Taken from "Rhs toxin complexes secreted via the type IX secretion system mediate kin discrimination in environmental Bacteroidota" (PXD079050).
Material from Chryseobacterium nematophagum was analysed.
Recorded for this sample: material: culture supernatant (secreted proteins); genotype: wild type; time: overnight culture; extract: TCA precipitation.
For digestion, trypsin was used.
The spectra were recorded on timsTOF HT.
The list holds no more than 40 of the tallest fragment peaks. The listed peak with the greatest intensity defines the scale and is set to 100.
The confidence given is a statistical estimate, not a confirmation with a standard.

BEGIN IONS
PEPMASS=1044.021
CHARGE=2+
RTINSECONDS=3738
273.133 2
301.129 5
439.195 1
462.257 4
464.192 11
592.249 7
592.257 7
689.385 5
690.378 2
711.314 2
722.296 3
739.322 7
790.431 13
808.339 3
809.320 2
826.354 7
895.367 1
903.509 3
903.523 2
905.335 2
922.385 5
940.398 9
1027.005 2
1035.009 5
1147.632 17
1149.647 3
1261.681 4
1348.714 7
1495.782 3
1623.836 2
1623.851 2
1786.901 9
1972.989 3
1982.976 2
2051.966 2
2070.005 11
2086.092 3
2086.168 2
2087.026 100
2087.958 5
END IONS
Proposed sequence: NWYQFSNPFLTNLDLSK
Est. probability: 99%
Other candidates: -
Modified residues: none
Elemental formula: C98H139N23O28
Calculated mass: 2086.0160 Da
Matched intensity: 84%
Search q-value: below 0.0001
From protein: T9SS C-terminal target domain-containing protein (D1632_04700, A0A3M7LCL1)
Taxon: Chryseobacterium nematophagum
Ion assignments:
  273.13 a2
  301.13 b2
  439.20 internal-YQF
  462.26 y4
  464.19 b3
  592.25 b4
  689.39 y6
  722.30 b5-NH3
  739.32 b5
  790.43 y7
  808.34 b6-H2O
  809.32 b6-NH3
  826.35 b6
  903.51 y8
  922.39 b7-H2O
  940.40 b7
  1035.01 parent-H2O(2+)
  1147.63 y10
  1261.68 y11
  1348.71 y12
  1495.78 y13
  1623.84 y14
  1786.90 y15
  1972.99 y16
  2087.03 parent